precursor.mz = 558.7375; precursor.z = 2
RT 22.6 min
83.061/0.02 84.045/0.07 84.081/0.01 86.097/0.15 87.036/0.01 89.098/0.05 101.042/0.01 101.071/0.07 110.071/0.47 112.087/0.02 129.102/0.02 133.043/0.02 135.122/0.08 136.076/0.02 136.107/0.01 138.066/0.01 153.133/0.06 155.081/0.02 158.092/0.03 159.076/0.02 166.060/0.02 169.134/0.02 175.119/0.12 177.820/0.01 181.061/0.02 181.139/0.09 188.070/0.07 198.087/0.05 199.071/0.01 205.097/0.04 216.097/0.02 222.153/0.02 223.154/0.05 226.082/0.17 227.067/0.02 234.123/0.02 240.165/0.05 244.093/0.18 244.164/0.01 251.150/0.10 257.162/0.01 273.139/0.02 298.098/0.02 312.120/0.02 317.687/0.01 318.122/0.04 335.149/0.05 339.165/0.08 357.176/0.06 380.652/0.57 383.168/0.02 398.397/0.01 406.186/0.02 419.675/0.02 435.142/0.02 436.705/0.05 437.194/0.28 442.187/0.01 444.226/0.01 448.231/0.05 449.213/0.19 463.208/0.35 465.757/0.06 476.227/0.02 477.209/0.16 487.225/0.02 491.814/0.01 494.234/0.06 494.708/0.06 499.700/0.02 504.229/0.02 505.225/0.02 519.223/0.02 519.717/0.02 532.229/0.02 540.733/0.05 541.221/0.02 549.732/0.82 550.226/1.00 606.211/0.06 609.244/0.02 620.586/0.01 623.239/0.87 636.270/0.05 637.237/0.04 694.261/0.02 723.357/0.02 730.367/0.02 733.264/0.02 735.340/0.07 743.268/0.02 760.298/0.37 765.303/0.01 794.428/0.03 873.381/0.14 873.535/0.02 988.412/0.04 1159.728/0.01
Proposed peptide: QDLHC[Carbamidomethyl]GAC[Carbamidomethyl]R
Chance of being right: 0.99
Modifications: carbamidomethylation on C5 and carbamidomethylation on C8
Precursor mass error: +0.4 ppm
Backbone bonds with an ion: 8 of 8
Neutral mass: 1115.460 Da
Marked peaks: imm Q-NH3 84.045; imm L/I 86.097; a1 101.071; imm H 110.071; imm R-NH3 112.087; imm C(cam) 133.043; y1-NH3 158.092; y1 175.119; a2 216.097; internal LH-CO 223.154; b2-H2O 226.082; b2-NH3 227.067; b2 244.093; internal LH 251.150; internal HC[Carbamidomethyl] 298.098; y5^2 312.120; y2-NH3 318.122; y2 335.149; b3-H2O 339.165; b3 357.176; y6^2 380.652; y3 406.186; y7^2 437.194; y4 463.208; b4-H2O 476.227; b4-NH3 477.209; b4 494.234; y8^2 494.708; prec-H2O^2 549.732; prec-NH3^2 550.226; y5-NH3 606.211; y5 623.239; b5-NH3 637.237; b6-NH3 694.261; y6-NH3 743.268; y6 760.298; b7-NH3 765.303; y7 873.381; y8 988.412

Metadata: organism=Homo sapiens. Sample conditions: strain: HCA2-hTert; material: primary fibroblasts; genotype: ATG7 knockout; treatment: heavy SILAC labeling (13C6 Arg, 13C6 Lys); time: 6 days of labeling; medium: SILAC MEM with 15% dialyzed FBS; setting: confluent quiescent culture. Tandem mass spectra were obtained by HCD.